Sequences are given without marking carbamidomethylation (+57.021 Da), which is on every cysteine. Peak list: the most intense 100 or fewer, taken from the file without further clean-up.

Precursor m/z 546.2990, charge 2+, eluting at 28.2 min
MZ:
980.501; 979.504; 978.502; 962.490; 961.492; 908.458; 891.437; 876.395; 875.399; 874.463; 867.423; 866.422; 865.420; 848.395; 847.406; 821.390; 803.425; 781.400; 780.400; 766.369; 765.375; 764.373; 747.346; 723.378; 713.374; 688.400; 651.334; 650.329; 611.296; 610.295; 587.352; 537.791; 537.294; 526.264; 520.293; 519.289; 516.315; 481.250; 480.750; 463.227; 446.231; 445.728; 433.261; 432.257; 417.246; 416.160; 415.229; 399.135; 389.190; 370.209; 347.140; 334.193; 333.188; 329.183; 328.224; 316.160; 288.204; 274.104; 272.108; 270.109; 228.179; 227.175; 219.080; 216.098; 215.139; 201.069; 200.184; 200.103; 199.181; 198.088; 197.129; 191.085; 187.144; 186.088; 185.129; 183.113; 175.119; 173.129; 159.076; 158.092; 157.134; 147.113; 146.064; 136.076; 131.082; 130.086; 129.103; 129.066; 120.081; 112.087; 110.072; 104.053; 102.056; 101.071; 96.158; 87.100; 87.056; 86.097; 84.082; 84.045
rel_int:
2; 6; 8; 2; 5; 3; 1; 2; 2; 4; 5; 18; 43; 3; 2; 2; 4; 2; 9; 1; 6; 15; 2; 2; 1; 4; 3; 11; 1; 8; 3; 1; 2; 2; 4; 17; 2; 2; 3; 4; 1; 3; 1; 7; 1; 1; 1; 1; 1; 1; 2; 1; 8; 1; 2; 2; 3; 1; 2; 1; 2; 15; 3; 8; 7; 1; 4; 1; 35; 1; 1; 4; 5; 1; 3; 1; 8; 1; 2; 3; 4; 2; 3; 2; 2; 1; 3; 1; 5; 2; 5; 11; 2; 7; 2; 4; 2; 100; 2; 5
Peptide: ILTNMSVGTR
Confidence: secure, 99%
Could also be: none close
Modifications: none | Precursor error: +2.7 ppm | Share of listed intensity explained: 75% | Backbone bonds with an ion: 8 of 9 | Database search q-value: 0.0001 | Observed mass: 1090.583 Da
Assigned peaks:
86.10  imm. L/I
87.06  imm. N
87.10  imm. L/I+i
104.05  imm. M
112.09  imm. R-NH3
131.08  internal GT-CO
158.09  y1-NH3
159.08  internal GT
175.12  y1
187.14  internal LT-CO
191.09  internal MS-CO
197.13  internal LT-H2O
198.09  internal TN-H2O
199.18  a2
200.18  a2+i
201.07  internal MS-H2O
215.14  internal LT
216.10  internal TN
219.08  internal MS
227.18  b2
228.18  b2+i
316.16  y3-NH3
328.22  b3
329.18  internal LTN
333.19  y3
334.19  y3+i
347.14  internal TNM
415.23  y4-NH3
432.26  y4
433.26  y4+i
480.75  y9-H2O²⁺
481.25  y9-H2O²⁺+i
519.29  y5
520.29  y5+i
537.29  p-H2O²⁺
537.79  p-H2O²⁺+i
650.33  y6
651.33  y6+i
747.35  y7-NH3
764.37  y7
765.38  y7+i
847.41  y8-H2O
848.40  y8-NH3
865.42  y8
866.42  y8+i
867.42  y8+2i
978.50  y9
979.50  y9+i
980.50  y9+2i
Probable second peptide in the scan: IAQGIFSNSR [z=2] - b2 185.13, b4 370.21, y4 463.23, y5 610.30, y6 723.38, y7 780.40, y8 908.46

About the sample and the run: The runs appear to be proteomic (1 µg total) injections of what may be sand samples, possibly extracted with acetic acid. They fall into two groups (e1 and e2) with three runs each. Digested with trypsin. Fragmentation by HCD.